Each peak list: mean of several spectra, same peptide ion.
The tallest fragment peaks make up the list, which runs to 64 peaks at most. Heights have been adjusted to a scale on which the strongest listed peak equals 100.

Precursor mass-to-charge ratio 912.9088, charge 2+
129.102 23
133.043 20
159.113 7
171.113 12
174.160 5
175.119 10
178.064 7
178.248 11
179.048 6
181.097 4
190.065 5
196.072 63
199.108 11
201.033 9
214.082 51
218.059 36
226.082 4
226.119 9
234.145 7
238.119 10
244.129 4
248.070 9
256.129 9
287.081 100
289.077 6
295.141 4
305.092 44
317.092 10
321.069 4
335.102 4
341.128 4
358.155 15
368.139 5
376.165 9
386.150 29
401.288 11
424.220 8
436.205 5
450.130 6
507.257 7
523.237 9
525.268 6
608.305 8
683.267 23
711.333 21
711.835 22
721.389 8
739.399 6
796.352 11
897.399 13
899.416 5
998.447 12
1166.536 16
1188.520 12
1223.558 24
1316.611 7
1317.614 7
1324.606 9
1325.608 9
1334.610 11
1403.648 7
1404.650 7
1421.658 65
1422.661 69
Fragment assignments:
mz,ion
133.04,Imm-C(cam)
171.11,internal PT-CO
181.10,internal PT-H2O
190.07,a2
199.11,internal PT
218.06,b2
226.12,internal GPA
234.15,y2
238.12,internal PTG-H2O
244.13,internal DK
248.07,internal C[+57.0215]S
256.13,internal PTG
287.08,b3-H2O
305.09,b3
317.09,internal C[+57.0215]SS-H2O
335.10,internal C[+57.0215]SS
386.15,b4-H2O
424.22,internal PTGPA
436.21,y4
450.13,internal C[+57.0215]SSD
523.24,y5
525.27,internal PTGPAT
683.27,y6
711.33,y14²⁺
711.84,y14²⁺ isotope
796.35,y7
897.40,y8
998.45,y9
1166.54,y11
1223.56,y12
1324.61,y13
1325.61,y13 isotope
1403.65,y14-H2O
1404.65,y14-H2O isotope
1421.66,y14
1422.66,y14 isotope
Proposed peptides: {"GC[+57.0215]SVPTGPATTIC[+57.0215]SSDKS": "99%"}
Calculated mass: 1823.8030 Da
Share of listed intensity explained: 67%
From protein: Keratin-associated protein 3-3 (KRTAP3-3, Q9BYR6)
Position in protein: 8-25
Taxon: Homo sapiens
Residues whose order the peaks leave open: G1-C2, P8-A9, S15-D16, K17-S18

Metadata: The biological source of the sample is Homo sapiens. Fragmentation = HCD.